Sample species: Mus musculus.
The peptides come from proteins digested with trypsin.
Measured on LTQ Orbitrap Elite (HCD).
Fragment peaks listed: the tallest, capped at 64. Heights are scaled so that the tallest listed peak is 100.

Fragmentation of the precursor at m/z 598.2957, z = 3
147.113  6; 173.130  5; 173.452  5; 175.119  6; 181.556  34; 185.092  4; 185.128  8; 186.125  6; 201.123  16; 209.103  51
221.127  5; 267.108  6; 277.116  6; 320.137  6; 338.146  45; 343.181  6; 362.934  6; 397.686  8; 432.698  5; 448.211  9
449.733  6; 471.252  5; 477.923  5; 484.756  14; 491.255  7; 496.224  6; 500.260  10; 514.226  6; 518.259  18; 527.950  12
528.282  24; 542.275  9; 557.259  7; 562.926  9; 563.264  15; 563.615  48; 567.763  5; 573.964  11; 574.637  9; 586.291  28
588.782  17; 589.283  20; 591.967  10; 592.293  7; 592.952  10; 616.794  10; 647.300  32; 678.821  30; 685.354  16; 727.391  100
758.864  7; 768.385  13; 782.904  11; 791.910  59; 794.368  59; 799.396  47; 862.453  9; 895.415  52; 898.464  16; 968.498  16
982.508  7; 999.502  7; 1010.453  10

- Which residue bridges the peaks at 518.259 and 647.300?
  For a gap of 129.041, the match is glutamate (E), with residue mass 129.043.

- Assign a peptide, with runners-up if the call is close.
  KAAAEDVNVTFEDQQK
Certainty: 0.99

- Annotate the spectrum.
    147.113 y1
  343.181 b7++
  397.686 y6++
  448.211 y7++
  449.733 b9++
  471.252 b5
  491.255 b10-H2O++
  500.260 b10++
  518.259 y4
  586.291 b6
  592.293 parent-H2O+++
  647.300 y5
  685.354 b7
  794.368 y6
  799.396 b8
  895.415 y7
  898.464 b9
  999.502 b10

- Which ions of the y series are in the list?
  y1, y4, y5, y6 and y7.

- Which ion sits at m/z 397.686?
  Ion y6++ is the peak at m/z 397.686: the last 6 residues (FEDQQK), charge 2+.

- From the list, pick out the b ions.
  b5, b6, b7, b8, b9 and b10.

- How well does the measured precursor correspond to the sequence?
  A theoretical m/z of 598.2952 puts the error at +0.8 ppm.